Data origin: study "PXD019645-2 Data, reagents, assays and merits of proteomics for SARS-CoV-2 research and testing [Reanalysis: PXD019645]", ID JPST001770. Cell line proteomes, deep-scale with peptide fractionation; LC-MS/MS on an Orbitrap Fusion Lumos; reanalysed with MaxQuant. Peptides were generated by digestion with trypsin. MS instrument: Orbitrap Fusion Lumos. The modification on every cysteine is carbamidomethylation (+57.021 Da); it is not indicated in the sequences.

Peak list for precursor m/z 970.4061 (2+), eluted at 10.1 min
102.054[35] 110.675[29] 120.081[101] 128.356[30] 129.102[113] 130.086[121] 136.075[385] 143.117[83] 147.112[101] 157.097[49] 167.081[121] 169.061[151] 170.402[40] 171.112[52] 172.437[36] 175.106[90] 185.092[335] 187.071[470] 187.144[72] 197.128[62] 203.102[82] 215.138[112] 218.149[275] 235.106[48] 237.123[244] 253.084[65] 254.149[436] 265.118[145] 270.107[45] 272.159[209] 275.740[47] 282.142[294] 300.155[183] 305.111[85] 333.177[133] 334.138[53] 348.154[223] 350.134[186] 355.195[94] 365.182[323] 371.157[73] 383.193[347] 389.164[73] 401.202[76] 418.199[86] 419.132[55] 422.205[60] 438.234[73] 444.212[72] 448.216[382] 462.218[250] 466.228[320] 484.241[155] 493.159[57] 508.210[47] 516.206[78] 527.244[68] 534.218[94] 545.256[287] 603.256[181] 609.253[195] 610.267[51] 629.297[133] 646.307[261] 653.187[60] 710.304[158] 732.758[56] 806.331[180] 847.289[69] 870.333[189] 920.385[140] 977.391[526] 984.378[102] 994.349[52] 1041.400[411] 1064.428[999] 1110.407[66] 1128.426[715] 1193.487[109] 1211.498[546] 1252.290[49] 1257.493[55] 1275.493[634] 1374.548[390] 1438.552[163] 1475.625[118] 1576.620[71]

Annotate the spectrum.
y(1) +K (147.11); y(2) +A (218.15); y(3) +D (333.18); y(4) +E (462.22); y(5) +M(+15.99) (609.25); y(6) +T (710.30); y(7) +C (870.33); y(8) +N (984.38); y(9) +G (1041.40); y(10) +S (1128.43); y(11) +F (1275.49); y(12) +Y (1438.55); b(2) +EG (187.07); b(3) +I (300.16); b(4) +T (401.20); y(1)-H2O (129.10); y(1)-NH3 (130.09); y(4)-H2O (444.21); y(5)-CH4SO (545.26); y(6)-CH4SO (646.31); y(7)-CH4SO (806.33); y(9)-CH4SO (977.39); y(10)-CH4SO (1064.43); y(10)-H2O (1110.41); y(11)-CH4SO (1211.50); y(11)-H2O (1257.49); b(2)-H2O (169.06); b(3)-H2O (282.14); b(4)-H2O (383.19); b(5)-H2O (484.24); a(1) (102.05); a(3) (272.16); int(GI-CO) (143.12); int(GI) (171.11); int(TT-CO) (175.11); int(TT-H2O) (185.09); int(IT-CO) (187.14); int(IT-H2O) (197.13); int(TT) (203.10); int(IT) (215.14); int(FS) (235.11); int(TY-CO) (237.12); int(TY) (265.12); int(SGNC) (419.13); int(TM(+15.99)ED) (493.16); immonium F (120.08); immonium Y (136.08)

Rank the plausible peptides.
EGITTYFSGNCTM(+15.99)EDAK (secure)

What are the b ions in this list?
b2, b3 and b4.

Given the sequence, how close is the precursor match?
Compared with the calculated m/z (970.4060), the error amounts to +0.1 ppm.